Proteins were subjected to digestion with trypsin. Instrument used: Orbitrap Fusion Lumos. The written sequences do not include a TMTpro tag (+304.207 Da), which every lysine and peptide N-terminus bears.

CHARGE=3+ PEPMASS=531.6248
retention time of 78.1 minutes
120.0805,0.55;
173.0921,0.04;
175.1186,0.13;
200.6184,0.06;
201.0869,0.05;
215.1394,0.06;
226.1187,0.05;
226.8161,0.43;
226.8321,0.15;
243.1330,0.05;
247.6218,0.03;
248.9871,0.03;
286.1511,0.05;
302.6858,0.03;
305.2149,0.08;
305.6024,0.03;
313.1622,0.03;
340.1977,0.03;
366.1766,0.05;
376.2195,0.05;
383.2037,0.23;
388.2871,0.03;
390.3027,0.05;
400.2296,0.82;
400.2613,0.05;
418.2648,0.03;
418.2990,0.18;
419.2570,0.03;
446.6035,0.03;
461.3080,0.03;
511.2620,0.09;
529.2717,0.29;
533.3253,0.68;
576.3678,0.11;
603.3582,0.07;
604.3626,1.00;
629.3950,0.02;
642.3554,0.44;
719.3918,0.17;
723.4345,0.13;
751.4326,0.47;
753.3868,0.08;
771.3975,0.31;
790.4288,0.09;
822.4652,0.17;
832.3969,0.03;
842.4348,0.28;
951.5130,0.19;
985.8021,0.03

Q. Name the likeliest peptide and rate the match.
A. LDAFAELEPQR (confidence 99%)

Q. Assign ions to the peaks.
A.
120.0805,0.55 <imm(F)>;
173.0921,0.04 <AE-CO internal>;
175.1186,0.13 <y1>;
200.6184,0.06 <y3++>;
201.0869,0.05 <AE internal>;
215.1394,0.06 <EL-CO internal>;
226.1187,0.05 <PQ internal>;
226.8161,0.43 <?>;
226.8321,0.15 <?>;
243.1330,0.05 <EL internal>;
247.6218,0.03 <?>;
248.9871,0.03 <?>;
286.1511,0.05 <y2-NH3>;
302.6858,0.03 <?>;
305.2149,0.08 <cleaved tag>;
305.6024,0.03 <?>;
313.1622,0.03 <?>;
340.1977,0.03 <?>;
366.1766,0.05 <?>;
376.2195,0.05 <?>;
383.2037,0.23 <y3-NH3>;
388.2871,0.03 <?>;
390.3027,0.05 <a1>;
400.2296,0.82 <y3>;
400.2613,0.05 <?>;
418.2648,0.03 <?>;
418.2990,0.18 <b1>;
419.2570,0.03 <?>;
446.6035,0.03 <?>;
461.3080,0.03 <?>;
511.2620,0.09 <y4-H2O>;
529.2717,0.29 <y4>;
533.3253,0.68 <b2>;
576.3678,0.11 <a3>;
603.3582,0.07 <?>;
604.3626,1.00 <b3>;
629.3950,0.02 <?>;
642.3554,0.44 <y5>;
719.3918,0.17 <?>;
723.4345,0.13 <a4>;
751.4326,0.47 <b4>;
753.3868,0.08 <y6-H2O>;
771.3975,0.31 <y6>;
790.4288,0.09 <?>;
822.4652,0.17 <b5>;
832.3969,0.03 <?>;
842.4348,0.28 <y7>;
951.5130,0.19 <b6>;
985.8021,0.03 <?>

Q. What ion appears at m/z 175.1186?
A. The peak at m/z 175.1186 belongs to y1, i.e. the last residue (R), charge 1+.

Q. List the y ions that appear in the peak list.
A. y1, y3, y4, y5, y6 and y7.

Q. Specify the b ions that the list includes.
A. b1, b2, b3, b4, b5 and b6.

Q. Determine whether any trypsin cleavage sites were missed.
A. Zero.